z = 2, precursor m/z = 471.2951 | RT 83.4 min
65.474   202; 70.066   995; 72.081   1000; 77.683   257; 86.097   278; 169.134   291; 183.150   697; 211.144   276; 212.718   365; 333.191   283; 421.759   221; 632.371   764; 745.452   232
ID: VPISLVWK
Assignment confidence: 0.99
Interpreted peaks:
immonium P: 70.066
immonium V: 72.081
immonium L/I: 86.097
a2: 169.134
internal PI-CO: 183.150
internal PI: 211.144
y2: 333.191
y7^2: 421.759
y5: 632.371
y6: 745.452

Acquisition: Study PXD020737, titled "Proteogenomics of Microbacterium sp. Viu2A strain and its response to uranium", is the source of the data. Organism: Microbacterium sp. Conditions of this sample: strain: Viu2A. For digestion, trypsin was used. The instrument used was Q Exactive HF.